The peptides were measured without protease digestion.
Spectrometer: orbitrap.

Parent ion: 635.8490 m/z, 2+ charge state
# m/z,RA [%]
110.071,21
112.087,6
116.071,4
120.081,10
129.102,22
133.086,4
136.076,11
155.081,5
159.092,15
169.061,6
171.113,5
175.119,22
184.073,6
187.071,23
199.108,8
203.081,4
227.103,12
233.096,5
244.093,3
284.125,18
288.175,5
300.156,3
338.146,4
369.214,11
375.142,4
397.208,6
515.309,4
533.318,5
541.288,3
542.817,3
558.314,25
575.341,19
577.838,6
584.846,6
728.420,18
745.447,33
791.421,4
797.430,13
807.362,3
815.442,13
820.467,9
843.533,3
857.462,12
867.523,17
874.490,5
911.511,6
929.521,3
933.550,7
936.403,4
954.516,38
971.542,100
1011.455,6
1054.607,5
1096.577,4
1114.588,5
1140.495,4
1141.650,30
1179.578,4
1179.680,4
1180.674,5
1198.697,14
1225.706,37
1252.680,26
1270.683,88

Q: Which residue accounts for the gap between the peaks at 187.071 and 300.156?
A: The distance between the peaks is 113.085, which fits the residue mass of leucine or isoleucine (L/I), 113.084.

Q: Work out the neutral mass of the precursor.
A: M = (m/z − 1.00728) × 2 = 1269.683 Da.

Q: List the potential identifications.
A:
  EGLPEGIPFRR [0.99]

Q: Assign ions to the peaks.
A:
112.087	immonium R-NH3
120.081	immonium F
169.061	b2-H2O
171.113	int. GL
175.119	y1
187.071	b2
199.108	int. PE-CO
227.103	int. PE
284.125	int. PEG
300.156	b3
369.214	a4
397.208	b4
542.817	y9 2+
558.314	y4-NH3
575.341	y4
728.420	y6-NH3
745.447	y6
857.462	y7-NH3
874.490	y7
954.516	y8-NH3
971.542	y8
1096.577	b10
1141.650	y10
1270.683	precursor

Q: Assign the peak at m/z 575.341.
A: m/z 575.341 is labelled y4, which refers to the last 4 residues (PFRR), charge 1+.